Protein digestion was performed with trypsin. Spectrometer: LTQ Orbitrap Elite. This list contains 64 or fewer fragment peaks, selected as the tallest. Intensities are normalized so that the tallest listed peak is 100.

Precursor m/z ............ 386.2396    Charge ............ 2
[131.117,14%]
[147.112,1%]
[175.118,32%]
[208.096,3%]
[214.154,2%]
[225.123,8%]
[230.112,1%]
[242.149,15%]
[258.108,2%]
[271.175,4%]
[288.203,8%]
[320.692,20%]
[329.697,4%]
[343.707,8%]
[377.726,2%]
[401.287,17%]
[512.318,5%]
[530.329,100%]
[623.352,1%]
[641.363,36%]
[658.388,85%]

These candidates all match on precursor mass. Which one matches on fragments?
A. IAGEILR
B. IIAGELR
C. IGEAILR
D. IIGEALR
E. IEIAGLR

A, i.e. IAGEILR.

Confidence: probable, 95%
Annotation: y1 (175.118) | a3 (214.154) | b3 (242.149) | internal-AGE (258.108) | y2-NH3 (271.175) | y2 (288.203) | y6-H2O++ (320.692) | y6++ (329.697) | p-NH3++ (377.726) | y3 (401.287) | y4-H2O (512.318) | y4 (530.329) | y6-NH3 (641.363) | y6 (658.388)